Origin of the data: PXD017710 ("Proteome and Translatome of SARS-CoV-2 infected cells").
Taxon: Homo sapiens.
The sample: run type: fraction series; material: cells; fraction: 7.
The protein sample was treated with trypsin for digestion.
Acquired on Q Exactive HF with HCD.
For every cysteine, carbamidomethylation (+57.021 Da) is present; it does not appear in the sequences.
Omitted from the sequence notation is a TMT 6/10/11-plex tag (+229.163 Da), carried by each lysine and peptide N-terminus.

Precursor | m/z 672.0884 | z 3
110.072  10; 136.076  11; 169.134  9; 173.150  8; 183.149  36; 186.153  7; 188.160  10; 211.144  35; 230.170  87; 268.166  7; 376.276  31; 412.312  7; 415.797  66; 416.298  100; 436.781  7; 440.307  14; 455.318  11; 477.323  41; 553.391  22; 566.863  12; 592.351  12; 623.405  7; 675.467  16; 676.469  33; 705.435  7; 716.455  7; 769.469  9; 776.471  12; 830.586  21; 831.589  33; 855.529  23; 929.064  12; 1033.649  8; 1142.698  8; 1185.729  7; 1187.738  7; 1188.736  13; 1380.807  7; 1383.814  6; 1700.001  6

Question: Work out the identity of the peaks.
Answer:
ion	m/z
y1 +K	376.276
y2 +T	477.323
y3 +D	592.351
y4 +L	705.435
y5 +A	776.471
y9	1142.698
b2 +PI	440.307
b3 +L	553.391
b4 +Y	716.455
b5^2 +R	436.781
b12^2	769.469
b5-NH3	855.529
a2	412.312
PVA internal	268.166
Y immonium	136.076
whole tag	230.170

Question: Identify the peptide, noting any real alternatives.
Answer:
1) PILYRPVAVALDTK | very high

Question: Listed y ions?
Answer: y1, y2, y3, y4, y5 and y9.

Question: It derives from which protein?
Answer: Pyruvate kinase PKM (PKM, P14618), residues 102 to 115.